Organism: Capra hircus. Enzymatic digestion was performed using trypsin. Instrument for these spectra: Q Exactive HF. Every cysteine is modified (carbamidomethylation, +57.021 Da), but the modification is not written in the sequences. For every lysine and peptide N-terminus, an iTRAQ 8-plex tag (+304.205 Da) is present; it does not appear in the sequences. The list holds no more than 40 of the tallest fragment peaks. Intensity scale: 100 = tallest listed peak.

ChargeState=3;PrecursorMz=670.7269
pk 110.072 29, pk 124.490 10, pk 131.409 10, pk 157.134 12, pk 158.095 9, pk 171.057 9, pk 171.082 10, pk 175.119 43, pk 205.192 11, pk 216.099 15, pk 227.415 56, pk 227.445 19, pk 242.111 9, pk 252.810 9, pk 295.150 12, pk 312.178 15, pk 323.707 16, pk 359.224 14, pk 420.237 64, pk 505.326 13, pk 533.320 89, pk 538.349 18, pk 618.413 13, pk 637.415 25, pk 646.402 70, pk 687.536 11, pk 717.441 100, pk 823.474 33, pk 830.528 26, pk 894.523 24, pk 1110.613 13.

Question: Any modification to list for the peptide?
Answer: No, none to report.

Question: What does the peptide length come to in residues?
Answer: The peptide is 16 residues long.

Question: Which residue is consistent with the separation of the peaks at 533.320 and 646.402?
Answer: Subtraction gives 113.082, which matches the residue mass of leucine or isoleucine (L/I) (113.084).

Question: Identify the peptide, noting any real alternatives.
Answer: DLIALANTAGEVLLHR [very high]

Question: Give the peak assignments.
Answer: 175.119 -> y1 +R; 312.178 -> y2 +H; 538.349 -> y4 +LL; 637.415 -> y5 +V; 823.474 -> y7 +GE; 894.523 -> y8 +A; 420.237 -> b1 +D; 533.320 -> b2 +L; 646.402 -> b3 +I; 717.441 -> b4 +A; 830.528 -> b5 +L; 158.095 -> y1-NH3; 295.150 -> y2-NH3; 505.326 -> a2; 618.413 -> a3; 216.099 -> internal NT; 110.072 -> H immonium